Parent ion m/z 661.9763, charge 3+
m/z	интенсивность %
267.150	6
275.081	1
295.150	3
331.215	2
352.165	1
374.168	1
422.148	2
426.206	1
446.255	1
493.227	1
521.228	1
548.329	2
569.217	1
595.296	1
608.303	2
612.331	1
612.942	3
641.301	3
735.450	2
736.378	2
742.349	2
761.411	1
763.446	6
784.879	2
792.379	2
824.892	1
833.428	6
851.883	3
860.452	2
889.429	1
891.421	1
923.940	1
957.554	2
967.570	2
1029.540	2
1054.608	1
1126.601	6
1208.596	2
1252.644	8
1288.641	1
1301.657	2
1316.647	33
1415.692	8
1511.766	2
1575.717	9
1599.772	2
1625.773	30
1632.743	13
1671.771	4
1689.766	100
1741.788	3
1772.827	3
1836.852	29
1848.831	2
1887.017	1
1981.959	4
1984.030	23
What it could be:
1. FFGGC[+57.0215]VPEM[+15.9949]ALTPDDRR, probability 99%
Molecular formula: C85H130N24O27S2
Mass error: +4.6 ppm
Intensity explained: 70%
Backbone bonds with an ion: 8 of 16
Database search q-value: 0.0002
Protein's organism: Mus musculus
Observed mass: 1982.907 Da
Peak assignments:
331.215,y2 +RR
446.255,y3 +D
1316.647,y11
1415.692,y12 +V
1575.717,y13 +C[+57.0215]
1632.743,y14 +G
1689.766,y15 +G
1836.852,y16 +F
295.150,b2 +FF
352.165,b3 +G
569.217,b5 +GC[+57.0215]
641.301,y5-NH3
742.349,y6-NH3
1625.773,y15-CH4SO
1671.771,y15-H2O
1772.827,y16-CH4SO
267.150,a2
275.081,internal GGC[+57.0215]
422.148,internal FGGC[+57.0215]

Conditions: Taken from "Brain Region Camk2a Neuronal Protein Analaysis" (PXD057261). The sample derives from Mus musculus. Camk2a+ excitatory neurons in mice were labelled in vivo with a cell-type-specific BONCAT tool (mutant PheRS expressed under Camk2a-Cre), brain regions were dissected, and labelled nascent proteins were enriched and analysed by LC-MS. These runs compare cortex from a BONCAT transgenic mouse with a wild-type background control to identify labelled neuronal proteins. Sample details: extract: BONCAT-labelled protein enrichment (DBCO beads). Digestion was done with trypsin. Source instrument: timsTOF Pro.